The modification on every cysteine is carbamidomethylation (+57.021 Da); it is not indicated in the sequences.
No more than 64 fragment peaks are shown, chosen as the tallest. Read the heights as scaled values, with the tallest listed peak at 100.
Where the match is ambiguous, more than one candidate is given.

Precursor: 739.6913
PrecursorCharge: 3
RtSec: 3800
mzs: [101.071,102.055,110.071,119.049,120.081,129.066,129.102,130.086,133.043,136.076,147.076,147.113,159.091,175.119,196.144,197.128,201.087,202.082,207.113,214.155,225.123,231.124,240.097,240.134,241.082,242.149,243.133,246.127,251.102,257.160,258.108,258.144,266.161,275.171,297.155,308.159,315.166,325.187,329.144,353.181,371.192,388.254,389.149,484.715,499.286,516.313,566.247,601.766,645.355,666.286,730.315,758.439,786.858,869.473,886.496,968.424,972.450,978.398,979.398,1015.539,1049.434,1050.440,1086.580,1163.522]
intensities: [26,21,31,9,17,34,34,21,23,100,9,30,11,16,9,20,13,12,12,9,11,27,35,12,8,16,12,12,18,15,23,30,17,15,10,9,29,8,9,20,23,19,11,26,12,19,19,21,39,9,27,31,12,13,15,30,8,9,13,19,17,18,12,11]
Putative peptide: KHQDACLDYAEQIEQLQK
Confidence: 0.99
Alternatives: none found
Modified residues: only the fixed ones; Share of listed intensity explained: 71%; Backbone bonds with an ion: 11 of 17; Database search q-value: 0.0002; Observed mass: 2216.052 Da
Peak labels: 136.08 is imm. Y, 645.36 is y5+, 240.10 is int. EQ-H2O, 129.10 is y1-H2O+, 110.07 is imm. H, 758.44 is y6+, 147.11 is y1+, 258.14 is y2-NH3+, 968.42 is b8+, 730.32 is b12++, 484.72 is b8++, 101.07 is imm. Q, 371.19 is int. EQI, 258.11 is int. EQ, 133.04 is imm. C(cam), 102.06 is imm. E, 601.77 is b10++, 130.09 is y1-NH3+, 353.18 is int. EQI-H2O, 566.25 is b9++, 1015.54 is y8+, 388.25 is y3+, 516.31 is y4+, 266.16 is b2+, 242.15 is int. QI, 257.16 is y2-H2O+, 275.17 is y2+, 886.50 is y7+, 869.47 is y7-NH3+, 201.09 is int. AE, 499.29 is y4-NH3+, 243.13 is int. IE, 1086.58 is y9+, 786.86 is b13++, 225.12 is int. IE-H2O, 389.15 is int. CLD, 214.16 is int. QI-CO, 666.29 is b11++, 329.14 is int. AEQ

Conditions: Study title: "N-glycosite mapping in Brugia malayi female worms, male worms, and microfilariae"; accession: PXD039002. Sample organism: Brugia malayi. Experimental condition: material: microfilariae; time: microfilariae; treatment: PNGase F deglycosylation in 18O water; extract: total tryptic peptides (no enrichment). The digesting enzyme was trypsin. Precursors were fragmented using HCD; instrument: Q Exactive.